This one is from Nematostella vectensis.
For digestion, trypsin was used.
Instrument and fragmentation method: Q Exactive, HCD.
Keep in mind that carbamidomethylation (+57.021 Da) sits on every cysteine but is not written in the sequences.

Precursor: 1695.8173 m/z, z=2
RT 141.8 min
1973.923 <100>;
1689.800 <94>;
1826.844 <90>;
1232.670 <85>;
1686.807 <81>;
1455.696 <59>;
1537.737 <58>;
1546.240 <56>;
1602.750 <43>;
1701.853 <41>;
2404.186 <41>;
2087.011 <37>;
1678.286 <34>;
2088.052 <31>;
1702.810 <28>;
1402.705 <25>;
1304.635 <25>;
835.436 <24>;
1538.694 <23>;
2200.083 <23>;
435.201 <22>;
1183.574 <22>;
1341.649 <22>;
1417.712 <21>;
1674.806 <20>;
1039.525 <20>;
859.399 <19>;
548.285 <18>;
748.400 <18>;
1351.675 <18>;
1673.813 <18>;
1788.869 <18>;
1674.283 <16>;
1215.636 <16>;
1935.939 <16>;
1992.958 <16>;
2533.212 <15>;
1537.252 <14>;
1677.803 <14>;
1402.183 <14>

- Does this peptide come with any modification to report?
  Nope.

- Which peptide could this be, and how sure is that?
  LADQCTGLQGFLIFHSFGGGTGSGFSSLLMER
Certainty: 0.99
Next best: none close

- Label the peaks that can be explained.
  1973.923 y19, 1689.800 y17, 1826.844 y18, 1686.807 precursor-18(2+), 1455.696 y15, 1537.737 y29-17(2+), 1546.240 y29(2+), 1602.750 y16, 1701.853 b15, 2404.186 y23, 2087.011 y20, 1304.635 b12, 835.436 y7, 2200.083 y21, 435.201 y3, 1183.574 y11, 1341.649 y13, 1417.712 b13, 1039.525 y9, 859.399 b8, 548.285 y4, 748.400 y6, 1351.675 y26(2+), 1788.869 b16, 1935.939 b17, 1992.958 b18, 1537.252 y29-18(2+), 1402.183 y27(2+)

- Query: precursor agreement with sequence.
  Theoretical m/z = 1695.8159, thus error = +0.8 ppm.